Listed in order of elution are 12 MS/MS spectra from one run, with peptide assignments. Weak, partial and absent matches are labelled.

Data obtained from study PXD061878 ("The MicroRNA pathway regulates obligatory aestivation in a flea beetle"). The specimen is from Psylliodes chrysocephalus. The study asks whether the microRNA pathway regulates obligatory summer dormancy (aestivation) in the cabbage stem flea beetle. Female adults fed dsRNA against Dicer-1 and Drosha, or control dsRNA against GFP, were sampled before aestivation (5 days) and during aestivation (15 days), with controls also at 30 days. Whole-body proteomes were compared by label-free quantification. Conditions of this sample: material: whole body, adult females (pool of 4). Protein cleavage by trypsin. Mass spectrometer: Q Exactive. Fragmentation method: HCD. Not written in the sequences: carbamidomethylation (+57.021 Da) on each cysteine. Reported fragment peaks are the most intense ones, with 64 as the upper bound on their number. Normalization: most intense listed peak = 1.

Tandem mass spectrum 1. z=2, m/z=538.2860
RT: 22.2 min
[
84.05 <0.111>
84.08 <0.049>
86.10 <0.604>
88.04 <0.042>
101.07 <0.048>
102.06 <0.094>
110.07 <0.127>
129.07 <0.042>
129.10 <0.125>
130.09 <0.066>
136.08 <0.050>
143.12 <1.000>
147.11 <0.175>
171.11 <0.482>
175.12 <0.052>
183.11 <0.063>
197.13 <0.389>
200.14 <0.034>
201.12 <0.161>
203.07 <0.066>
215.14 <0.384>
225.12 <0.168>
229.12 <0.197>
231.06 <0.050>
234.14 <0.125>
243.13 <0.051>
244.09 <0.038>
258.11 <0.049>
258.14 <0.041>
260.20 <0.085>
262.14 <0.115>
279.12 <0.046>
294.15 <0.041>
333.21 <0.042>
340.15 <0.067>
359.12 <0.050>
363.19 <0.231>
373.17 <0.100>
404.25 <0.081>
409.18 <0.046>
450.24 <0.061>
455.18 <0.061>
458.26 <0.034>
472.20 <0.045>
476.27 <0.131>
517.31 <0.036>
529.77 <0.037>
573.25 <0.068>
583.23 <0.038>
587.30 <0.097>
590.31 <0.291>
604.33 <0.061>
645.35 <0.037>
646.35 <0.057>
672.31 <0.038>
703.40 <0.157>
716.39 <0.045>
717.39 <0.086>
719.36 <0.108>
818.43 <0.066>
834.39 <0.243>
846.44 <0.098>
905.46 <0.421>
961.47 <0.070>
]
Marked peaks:
y1 +K: 147.11
y2 +S: 234.14
y3 +V: 333.21
y4 +A: 404.25
y6 +GE: 590.31
y7 +I: 703.40
y8 +D: 818.43
y9 +S: 905.46
b2 +AV: 171.11
b3 +S: 258.14
b4 +D: 373.17
b7 +IGE: 672.31
y1-H2O: 129.10
y1-NH3: 130.09
a2: 143.12
internal DI-CO: 201.12
internal SD: 203.07
internal DI: 229.12
internal GEA: 258.11
immonium E-H2O: 84.05
immonium K-NH3: 84.08
immonium L/I: 86.10
immonium D: 88.04
immonium E: 102.06
Rank 1: AVSDIGEAVSK (confidence 99%)
Precursor neutral mass: 1074.557 Da

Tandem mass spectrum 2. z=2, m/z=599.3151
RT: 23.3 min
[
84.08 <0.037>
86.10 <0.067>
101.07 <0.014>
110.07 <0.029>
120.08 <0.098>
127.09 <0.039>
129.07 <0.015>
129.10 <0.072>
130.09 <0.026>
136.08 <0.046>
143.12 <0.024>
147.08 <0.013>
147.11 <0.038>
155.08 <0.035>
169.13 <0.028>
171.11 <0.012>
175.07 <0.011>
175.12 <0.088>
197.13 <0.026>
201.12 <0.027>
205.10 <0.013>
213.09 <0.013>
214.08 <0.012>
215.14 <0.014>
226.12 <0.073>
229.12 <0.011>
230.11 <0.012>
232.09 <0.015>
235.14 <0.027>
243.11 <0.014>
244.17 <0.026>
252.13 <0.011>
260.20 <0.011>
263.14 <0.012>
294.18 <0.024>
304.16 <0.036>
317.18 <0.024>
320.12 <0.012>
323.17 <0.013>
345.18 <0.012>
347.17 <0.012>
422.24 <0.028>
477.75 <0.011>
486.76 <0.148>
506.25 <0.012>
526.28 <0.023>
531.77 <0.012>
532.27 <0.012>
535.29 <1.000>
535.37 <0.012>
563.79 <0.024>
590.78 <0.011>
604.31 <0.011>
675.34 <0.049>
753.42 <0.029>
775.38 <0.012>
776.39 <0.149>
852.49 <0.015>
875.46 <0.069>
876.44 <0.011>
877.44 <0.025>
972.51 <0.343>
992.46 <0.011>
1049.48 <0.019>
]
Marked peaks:
y1 +R: 175.12
y3 +GD: 347.17
y6 +TNI: 675.34
y7 +T: 776.39
y8 +V: 875.46
y9 +P: 972.51
y9++: 486.76
y10++ +P: 535.29
y11++ +G: 563.79
b2 +AG: 129.07
b3 +P: 226.12
b4 +P: 323.17
b5 +V: 422.24
y9-H2O++: 477.75
y10-H2O++: 526.28
a2: 101.07
internal GP-CO: 127.09
internal IG-CO: 143.12
internal GP: 155.08
internal PV-CO: 169.13
internal IG: 171.11
internal PV: 197.13
internal VT: 201.12
internal GPP: 252.13
internal PPV: 294.18
immonium L/I: 86.10
Rank 1: AGPPVTTNIGDR (confidence 99%)
Precursor neutral mass: 1196.616 Da

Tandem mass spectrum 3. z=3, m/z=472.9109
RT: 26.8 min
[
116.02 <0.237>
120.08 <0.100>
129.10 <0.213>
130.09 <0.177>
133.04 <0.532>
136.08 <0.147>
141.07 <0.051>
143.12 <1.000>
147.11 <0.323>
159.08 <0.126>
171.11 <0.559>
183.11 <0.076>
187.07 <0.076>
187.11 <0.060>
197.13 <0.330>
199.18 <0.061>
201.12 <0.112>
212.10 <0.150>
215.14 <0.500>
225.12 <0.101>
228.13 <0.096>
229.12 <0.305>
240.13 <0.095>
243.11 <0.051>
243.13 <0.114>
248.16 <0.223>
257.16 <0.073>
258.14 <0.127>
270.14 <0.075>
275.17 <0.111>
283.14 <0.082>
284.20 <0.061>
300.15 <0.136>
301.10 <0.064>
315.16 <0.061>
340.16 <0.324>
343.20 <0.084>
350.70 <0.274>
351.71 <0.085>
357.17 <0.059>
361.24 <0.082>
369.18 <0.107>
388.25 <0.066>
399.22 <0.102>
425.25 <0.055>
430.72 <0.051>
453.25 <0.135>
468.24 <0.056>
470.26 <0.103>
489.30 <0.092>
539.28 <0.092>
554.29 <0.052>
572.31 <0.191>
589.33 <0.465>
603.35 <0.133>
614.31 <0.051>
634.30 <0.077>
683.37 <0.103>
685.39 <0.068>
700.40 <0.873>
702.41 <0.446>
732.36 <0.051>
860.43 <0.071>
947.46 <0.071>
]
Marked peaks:
y1 +K: 147.11
y2 +T: 248.16
y3 +I: 361.24
y4 +Q: 489.30
y5 +N: 603.35
y6 +P: 700.40
y6++: 350.70
y7 +C: 860.43
y7++: 430.72
y8 +S: 947.46
b2 +AV: 171.11
b3 +L: 284.20
b4 +D: 399.22
b5 +A: 470.26
y1-H2O: 129.10
y1-NH3: 130.09
y6-NH3: 683.37
b6-H2O: 539.28
a2: 143.12
internal LDA: 300.15
internal PNQ: 340.16
internal QIT: 343.20
internal PNQI: 453.25
internal PNQIT: 554.29
immonium C(cam): 133.04
Rank 1: AVLDASCPNQITK (confidence 99%)
Precursor neutral mass: 1415.711 Da

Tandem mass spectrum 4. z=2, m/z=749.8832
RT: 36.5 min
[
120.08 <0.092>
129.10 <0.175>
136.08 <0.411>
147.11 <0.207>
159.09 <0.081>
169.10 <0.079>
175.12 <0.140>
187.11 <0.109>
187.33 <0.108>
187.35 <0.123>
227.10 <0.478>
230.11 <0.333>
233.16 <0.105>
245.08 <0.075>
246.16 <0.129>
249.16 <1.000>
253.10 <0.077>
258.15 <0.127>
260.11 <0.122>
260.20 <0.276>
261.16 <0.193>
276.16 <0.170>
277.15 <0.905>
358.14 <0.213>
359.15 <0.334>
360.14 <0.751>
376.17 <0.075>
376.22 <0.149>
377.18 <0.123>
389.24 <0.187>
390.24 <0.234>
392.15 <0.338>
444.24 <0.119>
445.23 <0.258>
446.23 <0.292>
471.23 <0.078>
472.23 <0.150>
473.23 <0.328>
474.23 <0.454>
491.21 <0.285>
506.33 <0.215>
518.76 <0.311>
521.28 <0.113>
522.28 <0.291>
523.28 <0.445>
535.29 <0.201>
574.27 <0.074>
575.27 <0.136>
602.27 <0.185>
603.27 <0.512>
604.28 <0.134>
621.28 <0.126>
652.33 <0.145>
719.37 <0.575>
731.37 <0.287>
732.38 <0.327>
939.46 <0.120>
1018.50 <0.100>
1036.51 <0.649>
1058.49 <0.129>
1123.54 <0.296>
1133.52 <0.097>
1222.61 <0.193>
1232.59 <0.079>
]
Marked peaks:
y1 +K: 147.11
y4 +PYQ: 535.29
y6 +PS: 719.37
y8 +GY: 939.46
y9 +P: 1036.51
y9++: 518.76
y10 +S: 1123.54
y11 +V: 1222.61
b2 +YI: 277.15
b3 +V: 376.22
y1-H2O: 129.10
y2-NH3: 258.15
y9-H2O: 1018.50
a2: 249.16
immonium Y: 136.08
Rank 1: YIVSPGYPSPYQK (confidence 99%)
Precursor neutral mass: 1497.752 Da

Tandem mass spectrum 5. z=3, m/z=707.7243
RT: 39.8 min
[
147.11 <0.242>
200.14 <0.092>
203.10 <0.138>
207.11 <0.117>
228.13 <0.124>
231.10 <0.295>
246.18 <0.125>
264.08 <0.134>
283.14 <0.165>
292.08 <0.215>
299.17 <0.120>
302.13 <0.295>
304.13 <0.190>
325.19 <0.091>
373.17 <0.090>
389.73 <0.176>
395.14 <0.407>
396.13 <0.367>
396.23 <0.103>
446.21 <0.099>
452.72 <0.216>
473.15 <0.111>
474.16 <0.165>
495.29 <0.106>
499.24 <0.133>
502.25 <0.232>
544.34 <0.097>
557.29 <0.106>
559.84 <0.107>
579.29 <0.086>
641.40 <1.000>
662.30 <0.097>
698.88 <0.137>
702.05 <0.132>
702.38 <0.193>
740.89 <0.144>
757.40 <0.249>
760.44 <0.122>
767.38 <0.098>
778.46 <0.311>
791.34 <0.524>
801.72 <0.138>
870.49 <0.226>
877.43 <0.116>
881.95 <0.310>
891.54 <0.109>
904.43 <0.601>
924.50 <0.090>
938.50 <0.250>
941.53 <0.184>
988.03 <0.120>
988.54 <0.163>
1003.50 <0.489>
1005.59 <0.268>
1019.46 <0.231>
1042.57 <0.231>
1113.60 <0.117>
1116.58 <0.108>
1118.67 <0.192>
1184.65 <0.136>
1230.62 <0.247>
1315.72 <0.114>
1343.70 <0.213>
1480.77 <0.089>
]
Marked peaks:
y1 +K: 147.11
y2 +V: 246.18
y5 +GQI: 544.34
y6 +P: 641.40
y7 +H: 778.46
y7++: 389.73
y8 +I: 891.54
y9 +N: 1005.59
y10 +L: 1118.67
y10++: 559.84
b4: 499.24
b5 +Y: 662.30
b6 +E: 791.34
b7 +L: 904.43
b7++: 452.72
b8 +V: 1003.50
b8++: 502.25
b9 +L: 1116.58
b10 +N: 1230.62
b11 +I: 1343.70
b12 +H: 1480.77
b12++: 740.89
b15++ +PGQ: 881.95
b16++ +I: 938.50
b17++ +V: 988.03
a11: 1315.72
parent-NH3+++: 702.05
internal LN-CO: 200.14
internal LN: 228.13
internal PGQ: 283.14
internal GQI: 299.17
internal PGQI: 396.23
internal PGQIV: 495.29
parent-NH3+++ M+1: 702.38
b17++ M+1: 988.54
Rank 1: RNNNYELVLNIHPGQIVK (confidence 99%)
Precursor neutral mass: 2120.151 Da

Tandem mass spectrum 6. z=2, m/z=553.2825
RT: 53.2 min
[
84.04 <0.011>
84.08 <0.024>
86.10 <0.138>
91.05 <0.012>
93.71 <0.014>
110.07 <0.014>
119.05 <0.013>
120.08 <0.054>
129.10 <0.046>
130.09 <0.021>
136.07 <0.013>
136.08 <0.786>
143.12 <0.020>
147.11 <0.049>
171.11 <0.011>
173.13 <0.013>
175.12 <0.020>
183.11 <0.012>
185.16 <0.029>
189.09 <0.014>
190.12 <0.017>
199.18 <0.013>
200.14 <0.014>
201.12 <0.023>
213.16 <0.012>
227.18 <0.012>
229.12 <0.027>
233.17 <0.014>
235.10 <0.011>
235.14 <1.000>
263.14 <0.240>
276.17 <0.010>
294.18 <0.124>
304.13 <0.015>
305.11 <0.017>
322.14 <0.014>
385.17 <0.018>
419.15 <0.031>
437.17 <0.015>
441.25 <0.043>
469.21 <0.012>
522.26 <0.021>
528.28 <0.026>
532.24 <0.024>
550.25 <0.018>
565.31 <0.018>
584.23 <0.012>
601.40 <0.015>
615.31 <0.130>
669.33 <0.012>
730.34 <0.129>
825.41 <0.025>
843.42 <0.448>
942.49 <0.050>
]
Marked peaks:
y1 +K: 147.11
y2 +F: 294.18
y3 +F: 441.25
y4 +S: 528.28
y5 +S: 615.31
y6 +D: 730.34
y7 +L: 843.42
y8 +V: 942.49
b2 +YV: 263.14
y1-H2O: 129.10
y1-NH3: 130.09
y2-H2O: 276.17
y7-H2O: 825.41
a2: 235.14
internal VL-CO: 185.16
internal LD-CO: 201.12
internal VL: 213.16
internal LD: 229.12
internal SSF-H2O: 304.13
internal SSF: 322.14
internal DSSF: 437.17
internal SSFF: 469.21
immonium K-NH3: 84.08
immonium L/I: 86.10
immonium F: 120.08
immonium Y: 136.08
Rank 1: YVLDSSFFK (confidence 99%)
Precursor neutral mass: 1104.550 Da

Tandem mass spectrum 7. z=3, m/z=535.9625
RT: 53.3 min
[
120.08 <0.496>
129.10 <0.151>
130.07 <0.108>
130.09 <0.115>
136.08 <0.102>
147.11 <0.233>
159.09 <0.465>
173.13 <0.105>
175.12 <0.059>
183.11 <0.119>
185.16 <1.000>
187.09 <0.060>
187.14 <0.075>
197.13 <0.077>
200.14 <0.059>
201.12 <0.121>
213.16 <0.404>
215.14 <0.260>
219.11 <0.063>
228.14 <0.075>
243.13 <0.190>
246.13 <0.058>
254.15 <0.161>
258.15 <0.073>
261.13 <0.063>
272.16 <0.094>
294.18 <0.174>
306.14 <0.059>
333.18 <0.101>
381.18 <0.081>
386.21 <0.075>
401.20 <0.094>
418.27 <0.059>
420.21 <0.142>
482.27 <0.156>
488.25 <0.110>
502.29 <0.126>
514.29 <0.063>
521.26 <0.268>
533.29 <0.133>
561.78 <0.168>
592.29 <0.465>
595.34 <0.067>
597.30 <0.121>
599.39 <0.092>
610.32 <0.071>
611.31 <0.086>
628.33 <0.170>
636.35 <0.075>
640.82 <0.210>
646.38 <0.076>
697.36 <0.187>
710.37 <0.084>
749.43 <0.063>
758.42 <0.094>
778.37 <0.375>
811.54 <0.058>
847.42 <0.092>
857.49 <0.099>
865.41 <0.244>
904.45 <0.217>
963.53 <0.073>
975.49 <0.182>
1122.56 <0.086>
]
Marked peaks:
y1 +K: 147.11
y2 +F: 294.18
y5 +TSL: 595.34
y6 +D: 710.37
y7 +H: 847.42
y8 +G: 904.45
y9 +A: 975.49
y9++: 488.25
y10 +F: 1122.56
y10++: 561.78
y11++ +A: 597.30
y12++ +S: 640.82
y13++ +L: 697.36
b2 +LV: 213.16
y1-H2O: 129.10
y1-NH3: 130.09
a2: 185.16
internal LSA-H2O: 254.15
internal LSA: 272.16
internal SAF: 306.14
immonium F: 120.08
Rank 1: LVLSAFAGHDTSLFK (confidence 90%)
Precursor neutral mass: 1604.866 Da

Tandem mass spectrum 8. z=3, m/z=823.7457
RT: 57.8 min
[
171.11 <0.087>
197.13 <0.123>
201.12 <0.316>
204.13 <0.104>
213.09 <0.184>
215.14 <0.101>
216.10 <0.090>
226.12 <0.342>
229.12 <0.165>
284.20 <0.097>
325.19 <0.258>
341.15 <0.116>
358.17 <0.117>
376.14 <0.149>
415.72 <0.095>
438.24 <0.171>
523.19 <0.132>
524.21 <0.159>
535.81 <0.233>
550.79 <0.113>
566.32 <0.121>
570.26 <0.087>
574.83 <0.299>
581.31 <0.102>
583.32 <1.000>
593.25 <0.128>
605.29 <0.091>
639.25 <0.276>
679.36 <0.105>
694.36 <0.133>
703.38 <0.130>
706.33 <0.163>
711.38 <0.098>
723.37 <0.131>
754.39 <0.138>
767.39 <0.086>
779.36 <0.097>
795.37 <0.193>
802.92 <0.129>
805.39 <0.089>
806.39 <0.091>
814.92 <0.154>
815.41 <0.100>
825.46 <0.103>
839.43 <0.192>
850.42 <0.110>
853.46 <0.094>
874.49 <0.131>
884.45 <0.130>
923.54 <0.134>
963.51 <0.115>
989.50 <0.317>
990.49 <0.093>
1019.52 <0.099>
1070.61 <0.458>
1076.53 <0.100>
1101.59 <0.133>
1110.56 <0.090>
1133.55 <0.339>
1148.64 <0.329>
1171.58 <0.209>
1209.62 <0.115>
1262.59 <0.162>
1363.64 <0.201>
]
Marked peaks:
y7: 850.42
y8 +I: 963.51
y9++ +H: 550.79
y12++ +SVA: 679.36
Rank 1: KCDIYFAVDSVAHIDNPYTLK (confidence 60%) / other (confidence 40%)
Precursor neutral mass: 2468.215 Da

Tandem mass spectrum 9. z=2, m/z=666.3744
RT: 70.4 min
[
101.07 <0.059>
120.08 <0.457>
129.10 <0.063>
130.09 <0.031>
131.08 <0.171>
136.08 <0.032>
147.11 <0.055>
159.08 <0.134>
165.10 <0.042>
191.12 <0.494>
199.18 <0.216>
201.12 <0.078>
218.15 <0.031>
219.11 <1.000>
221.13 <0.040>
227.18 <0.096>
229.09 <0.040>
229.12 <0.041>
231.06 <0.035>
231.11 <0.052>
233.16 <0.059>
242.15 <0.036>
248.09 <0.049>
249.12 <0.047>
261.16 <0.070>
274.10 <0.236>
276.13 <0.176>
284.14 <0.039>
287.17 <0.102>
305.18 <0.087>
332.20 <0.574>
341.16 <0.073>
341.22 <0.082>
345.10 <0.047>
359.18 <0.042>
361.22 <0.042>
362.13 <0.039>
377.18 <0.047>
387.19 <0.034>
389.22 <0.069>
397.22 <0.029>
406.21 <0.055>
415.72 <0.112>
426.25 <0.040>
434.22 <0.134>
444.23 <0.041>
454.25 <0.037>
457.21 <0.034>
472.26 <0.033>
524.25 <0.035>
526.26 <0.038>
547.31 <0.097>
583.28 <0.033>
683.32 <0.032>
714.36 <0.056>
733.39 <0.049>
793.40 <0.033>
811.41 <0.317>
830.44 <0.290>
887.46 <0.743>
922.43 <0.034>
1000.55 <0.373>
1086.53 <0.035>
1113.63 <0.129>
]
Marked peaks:
y1 +K: 147.11
y2 +A: 218.15
y3 +S: 305.18
y4 +E: 434.22
y5 +I: 547.31
y6 +W: 733.39
y7 +P: 830.44
y7++: 415.72
y8 +G: 887.46
y8++: 444.23
y9 +L: 1000.55
y10 +L: 1113.63
b2 +AF: 219.11
b3 +L: 332.20
y1-H2O: 129.10
y1-NH3: 130.09
y2-NH3: 201.12
y3-H2O: 287.17
a2: 191.12
internal SA-CO: 131.08
internal SA: 159.08
internal LL-CO: 199.18
internal LL: 227.18
internal FL-CO: 233.16
internal FL: 261.16
internal PW: 284.14
internal GPW: 341.16
internal PWI: 397.22
internal LGPW: 454.25
internal PWIE: 526.26
immonium F: 120.08
Rank 1: AFLLGPWIESAK (confidence 99%)
Precursor neutral mass: 1330.734 Da

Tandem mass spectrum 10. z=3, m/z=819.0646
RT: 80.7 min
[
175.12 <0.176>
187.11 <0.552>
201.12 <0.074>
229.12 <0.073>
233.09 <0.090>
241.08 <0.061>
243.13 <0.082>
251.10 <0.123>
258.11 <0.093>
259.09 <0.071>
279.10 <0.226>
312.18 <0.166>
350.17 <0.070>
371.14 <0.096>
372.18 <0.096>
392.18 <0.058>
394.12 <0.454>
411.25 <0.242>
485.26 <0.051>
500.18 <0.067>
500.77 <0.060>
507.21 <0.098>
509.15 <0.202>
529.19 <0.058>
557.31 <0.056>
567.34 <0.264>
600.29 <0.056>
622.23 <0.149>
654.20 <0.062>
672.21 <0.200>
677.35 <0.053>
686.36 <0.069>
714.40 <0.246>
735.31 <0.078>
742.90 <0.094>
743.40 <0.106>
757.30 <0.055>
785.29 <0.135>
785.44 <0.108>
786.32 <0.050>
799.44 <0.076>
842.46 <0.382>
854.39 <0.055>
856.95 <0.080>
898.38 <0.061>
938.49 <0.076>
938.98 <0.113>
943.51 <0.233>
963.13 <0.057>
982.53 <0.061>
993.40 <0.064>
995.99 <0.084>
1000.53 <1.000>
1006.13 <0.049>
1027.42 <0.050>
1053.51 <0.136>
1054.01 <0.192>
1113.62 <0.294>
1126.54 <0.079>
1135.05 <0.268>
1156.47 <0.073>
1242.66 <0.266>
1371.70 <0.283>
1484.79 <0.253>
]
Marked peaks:
y1 +R: 175.12
y2 +H: 312.18
y3 +V: 411.25
y5 +GV: 567.34
y6 +F: 714.40
y7 +A: 785.44
y8 +G: 842.46
y9 +T: 943.51
y10 +G: 1000.53
y10++: 500.77
y11 +I: 1113.62
y11++: 557.31
y12 +E: 1242.66
y13 +E: 1371.70
y13++: 686.36
y14 +L: 1484.79
y14++: 742.90
y15++ +I: 799.44
y16++ +D: 856.95
y17++ +Y: 938.49
y18++ +D: 995.99
y19++ +D: 1053.51
y20++ +Y: 1135.05
b2 +SV: 187.11
b3 +Y: 350.17
y13-H2O++: 677.35
y20-NH3++: 1126.54
internal DI-CO: 201.12
internal DI: 229.12
internal EE-H2O: 241.08
internal LE: 243.13
internal YD-CO: 251.10
internal EE: 259.09
internal YD: 279.10
internal LEE: 372.18
internal YDI: 392.18
internal YDD: 394.12
internal ILEE: 485.26
internal DYDI: 507.21
internal DDYD: 509.15
y14++ M+1: 743.40
y17++ M+1: 938.98
y19++ M+1: 1054.01
Rank 1: SVYDDYDILEEIGTGAFGVVHR (confidence 99%)
Precursor neutral mass: 2454.172 Da

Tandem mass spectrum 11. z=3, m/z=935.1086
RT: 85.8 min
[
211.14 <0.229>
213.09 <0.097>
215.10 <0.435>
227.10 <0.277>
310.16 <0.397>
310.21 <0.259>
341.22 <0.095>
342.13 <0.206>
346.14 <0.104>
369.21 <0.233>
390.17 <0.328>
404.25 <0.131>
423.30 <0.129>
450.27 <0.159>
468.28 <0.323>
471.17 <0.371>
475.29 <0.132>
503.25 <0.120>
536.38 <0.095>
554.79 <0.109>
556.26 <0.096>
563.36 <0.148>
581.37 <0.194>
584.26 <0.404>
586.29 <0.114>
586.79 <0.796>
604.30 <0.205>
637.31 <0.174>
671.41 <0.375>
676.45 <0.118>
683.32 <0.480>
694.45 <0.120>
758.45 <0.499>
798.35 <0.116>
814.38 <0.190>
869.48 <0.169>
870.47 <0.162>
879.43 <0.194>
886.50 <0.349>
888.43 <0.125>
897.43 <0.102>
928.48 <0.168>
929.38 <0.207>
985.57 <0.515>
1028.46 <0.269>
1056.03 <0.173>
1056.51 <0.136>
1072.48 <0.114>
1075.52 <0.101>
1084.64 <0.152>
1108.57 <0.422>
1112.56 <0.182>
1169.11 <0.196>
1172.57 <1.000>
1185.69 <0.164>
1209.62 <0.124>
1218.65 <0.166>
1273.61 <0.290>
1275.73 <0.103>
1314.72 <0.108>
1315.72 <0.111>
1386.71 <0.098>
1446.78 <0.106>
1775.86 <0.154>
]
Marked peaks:
y7: 928.48
y8 +M(ox): 1075.52
y9 +P: 1172.57
y9++: 586.79
y10 +T: 1273.61
y10++: 637.31
y11 +L: 1386.71
y14 +PEY: 1775.86
y14++: 888.43
b2 +DV: 215.10
b3 +M: 346.14
b8: 929.38
b9 +V: 1028.46
y9-CH4SO: 1108.57
y9-CH4SO++: 554.79
y14-H2O++: 879.43
internal IVP: 310.21
internal PDE: 342.13
internal PEY: 390.17
internal PDEE: 471.17
internal PEYL: 503.25
internal PDEEI: 584.26
internal PEYLT: 604.30
internal PDEEIV: 683.32
Rank 1: DVMPDEEIVPEYLTPM(ox)TFQEYLK (confidence 90%)
Precursor neutral mass: 2802.304 Da

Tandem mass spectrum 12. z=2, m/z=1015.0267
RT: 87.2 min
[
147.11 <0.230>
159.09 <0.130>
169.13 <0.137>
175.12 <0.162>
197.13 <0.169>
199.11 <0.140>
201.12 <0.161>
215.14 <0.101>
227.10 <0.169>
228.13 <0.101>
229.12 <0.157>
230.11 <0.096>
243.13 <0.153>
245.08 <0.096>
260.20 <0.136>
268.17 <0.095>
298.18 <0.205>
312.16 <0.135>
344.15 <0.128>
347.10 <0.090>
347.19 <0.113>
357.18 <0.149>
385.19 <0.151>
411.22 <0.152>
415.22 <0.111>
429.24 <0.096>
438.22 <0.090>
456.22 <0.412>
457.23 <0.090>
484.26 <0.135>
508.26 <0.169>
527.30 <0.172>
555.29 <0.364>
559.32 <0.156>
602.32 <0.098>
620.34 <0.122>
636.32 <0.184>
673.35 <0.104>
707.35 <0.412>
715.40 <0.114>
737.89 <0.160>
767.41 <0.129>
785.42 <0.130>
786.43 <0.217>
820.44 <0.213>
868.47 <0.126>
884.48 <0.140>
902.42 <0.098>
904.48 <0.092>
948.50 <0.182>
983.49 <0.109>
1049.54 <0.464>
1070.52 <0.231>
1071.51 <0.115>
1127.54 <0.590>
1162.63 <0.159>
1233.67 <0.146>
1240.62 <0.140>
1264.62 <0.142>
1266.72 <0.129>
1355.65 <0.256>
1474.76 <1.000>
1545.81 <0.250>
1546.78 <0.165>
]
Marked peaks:
y1 +K: 147.11
y3 +AE: 347.19
y8: 904.48
y11 +SSW: 1264.62
y13 +PL: 1474.76
y13++: 737.89
y14 +A: 1545.81
b2 +VP: 197.13
b3 +T: 298.18
b4 +W: 484.26
b5 +A: 555.29
a2: 169.13
a5: 527.30
internal PTW: 385.19
immonium W: 159.09
Rank 1: VPTWAPLSSWAMELLAEK (confidence 90%)
Precursor neutral mass: 2028.039 Da
Probably co-isolated: IIDPYLASYGVEDPEFAITQLAQTTMR, 3+, precursor 1014.84. Ions: y1 175.12, b5 602.32, y5 636.32, y6 707.35, b6 715.40, y7 820.44, y8 948.50, y9 1049.54, y10 1162.63, y11 1233.67